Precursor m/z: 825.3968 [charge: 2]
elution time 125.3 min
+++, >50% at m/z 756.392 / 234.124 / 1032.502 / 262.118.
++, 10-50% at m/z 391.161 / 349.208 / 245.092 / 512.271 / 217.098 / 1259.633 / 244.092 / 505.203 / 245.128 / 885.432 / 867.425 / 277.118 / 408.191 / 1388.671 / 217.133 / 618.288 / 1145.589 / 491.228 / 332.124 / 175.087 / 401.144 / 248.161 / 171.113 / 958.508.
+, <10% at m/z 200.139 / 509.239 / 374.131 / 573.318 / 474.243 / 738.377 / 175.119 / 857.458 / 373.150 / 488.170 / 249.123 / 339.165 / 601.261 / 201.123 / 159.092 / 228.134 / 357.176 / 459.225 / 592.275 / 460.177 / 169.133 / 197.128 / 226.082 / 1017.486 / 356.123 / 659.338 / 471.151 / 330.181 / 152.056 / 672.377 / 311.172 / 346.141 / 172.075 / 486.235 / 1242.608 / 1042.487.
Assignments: 248.161 y2 | 349.208 y3 | 512.271 y4 | 659.338 y5 | 756.392 y6 | 885.432 y7 | 1032.502 y8 | 1145.589 y9 | 1259.633 y10 | 1388.671 y11 | 262.118 b2 | 391.161 b3 | 505.203 b4 | 618.288 b5 | 738.377 y6-H2O | 867.425 y7-H2O | 1242.608 y10-NH3 | 245.092 b2-NH3 | 373.150 b3-H2O | 374.131 b3-NH3 | 601.261 b5-NH3 | 234.124 a2 | 200.139 int. NI-CO | 217.133 int. PF-CO | 226.082 int. EN-H2O | 228.134 int. NI | 244.092 int. EN | 245.128 int. PF | 249.123 int. FE-CO | 277.118 int. FE | 339.165 int. ENI-H2O | 357.176 int. ENI | 408.191 int. PFY | 509.239 int. PFYT
Candidates, best first:
1) NFENIFEPFYTTK [confident, 99%]
Mods: none; Molecular formula: C79H108N16O23; Calculated monoisotopic mass: 1648.7773 Da; Intensity explained: 75%; Bonds covered: 10 of 12; From protein: C4-dicarboxylate transport sensor protein DctB (SPO1891, Q5LS77); Residues: 526-538; Order not shown by the fragments: N1-F2, T12-K13

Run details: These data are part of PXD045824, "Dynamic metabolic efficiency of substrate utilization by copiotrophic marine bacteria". Species listed for the study: Alteromonas macleodii and Ruegeria pomeroyi DSS-3. The sample: strain: DSS-3; material: cells; medium: glucose + acetate. Peptides were produced with trypsin as the protease. MS used: Orbitrap Fusion.